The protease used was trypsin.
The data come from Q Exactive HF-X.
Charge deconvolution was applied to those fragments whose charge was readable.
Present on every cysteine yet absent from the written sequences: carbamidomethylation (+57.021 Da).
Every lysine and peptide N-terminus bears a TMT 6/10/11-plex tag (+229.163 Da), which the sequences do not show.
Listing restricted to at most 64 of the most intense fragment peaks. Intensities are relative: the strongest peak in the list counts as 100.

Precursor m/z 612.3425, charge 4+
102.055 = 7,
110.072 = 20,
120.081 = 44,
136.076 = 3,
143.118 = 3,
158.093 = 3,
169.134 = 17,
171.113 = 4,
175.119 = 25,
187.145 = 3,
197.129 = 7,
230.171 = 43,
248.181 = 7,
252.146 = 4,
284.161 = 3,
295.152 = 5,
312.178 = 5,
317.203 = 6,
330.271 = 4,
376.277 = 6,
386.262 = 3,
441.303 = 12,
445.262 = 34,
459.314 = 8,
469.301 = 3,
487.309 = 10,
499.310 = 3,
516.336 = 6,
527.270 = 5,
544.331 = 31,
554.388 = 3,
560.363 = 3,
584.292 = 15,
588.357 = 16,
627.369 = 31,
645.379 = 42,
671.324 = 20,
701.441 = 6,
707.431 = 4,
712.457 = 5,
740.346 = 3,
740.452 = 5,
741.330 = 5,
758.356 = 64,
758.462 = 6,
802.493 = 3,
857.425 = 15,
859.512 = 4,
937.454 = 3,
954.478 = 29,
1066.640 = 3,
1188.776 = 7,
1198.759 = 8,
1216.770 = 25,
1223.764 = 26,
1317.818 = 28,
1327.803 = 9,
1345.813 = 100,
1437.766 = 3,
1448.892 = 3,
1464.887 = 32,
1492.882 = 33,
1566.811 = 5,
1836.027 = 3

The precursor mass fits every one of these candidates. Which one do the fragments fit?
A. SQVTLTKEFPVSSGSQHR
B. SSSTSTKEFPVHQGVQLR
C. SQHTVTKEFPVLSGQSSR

Result: A, SQVTLTKEFPVSSGSQHR. Ion types: b and y; matched: 17 for A, 2 for B and 3 for C.

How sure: very strong
Fragment matches: b8 (1345.813), y7 (758.356), imm. F (120.081), cleaved tag (230.171), b4 (645.379), b2 (445.262), b9 (1492.882), a9 (1464.887), b4-H2O (627.369), b3 (544.331), y9 (954.478), a8 (1317.818), b7 (1216.770), y1 (175.119), imm. H (110.072), y6 (671.324), internal PV-CO (169.134), internal TKE (588.357), y5 (584.292), y8 (857.425), internal TK-H2O (441.303), internal KE (487.309), b8-H2O (1327.803), internal TK (459.314), b7-H2O (1198.759), a7 (1188.776), imm. E (102.055), internal PV (197.129), internal LTKE (701.441), a3 (516.336), b5 (758.462), b1 (317.203), y2-NH3 (295.152), y7-NH3 (741.330), y2 (312.178), y4 (527.270), b5-H2O (740.452), b6 (859.512), internal KE-H2O (469.301), y1-NH3 (158.093), y7-H2O (740.346), internal PVS (284.161), y9-NH3 (937.454)